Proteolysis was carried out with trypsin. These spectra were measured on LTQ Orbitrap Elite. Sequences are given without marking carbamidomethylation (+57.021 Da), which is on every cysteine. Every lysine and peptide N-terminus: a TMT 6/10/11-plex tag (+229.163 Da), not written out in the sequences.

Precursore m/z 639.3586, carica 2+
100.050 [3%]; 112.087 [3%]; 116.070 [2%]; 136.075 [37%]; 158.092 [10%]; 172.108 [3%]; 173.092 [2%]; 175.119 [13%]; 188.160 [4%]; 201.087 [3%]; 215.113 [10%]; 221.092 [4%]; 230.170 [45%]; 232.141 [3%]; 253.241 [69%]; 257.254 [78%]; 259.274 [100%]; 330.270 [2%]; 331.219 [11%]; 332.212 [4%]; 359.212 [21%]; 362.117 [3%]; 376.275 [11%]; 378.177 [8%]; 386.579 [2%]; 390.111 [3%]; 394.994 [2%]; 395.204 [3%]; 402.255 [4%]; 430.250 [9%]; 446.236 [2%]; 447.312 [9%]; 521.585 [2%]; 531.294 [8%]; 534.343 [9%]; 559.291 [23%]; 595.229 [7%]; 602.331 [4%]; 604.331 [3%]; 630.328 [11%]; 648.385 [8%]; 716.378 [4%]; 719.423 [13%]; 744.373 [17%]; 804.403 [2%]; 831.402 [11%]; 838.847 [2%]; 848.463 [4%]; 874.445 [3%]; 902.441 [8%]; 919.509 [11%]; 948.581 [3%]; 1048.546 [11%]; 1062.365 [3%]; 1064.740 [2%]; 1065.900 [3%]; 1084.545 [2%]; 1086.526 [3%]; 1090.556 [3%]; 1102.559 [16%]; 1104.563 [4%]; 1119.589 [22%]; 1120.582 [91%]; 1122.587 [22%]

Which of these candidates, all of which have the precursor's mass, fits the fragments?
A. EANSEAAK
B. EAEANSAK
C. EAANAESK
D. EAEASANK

Candidate B.

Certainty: 0.99
Labelled peaks: cleaved tag 230.170, b3 559.291, b1 359.212, b5 744.373, y5 719.423, a1 331.219, y7 919.509, y1 376.275, b4 630.328, b6 831.402, b2 430.250, y2 447.312, y3 534.343, y4 648.385, a3 531.294, b7 902.441, a5 716.378, y6 848.463, a2 402.255, a4 602.331, a7 874.445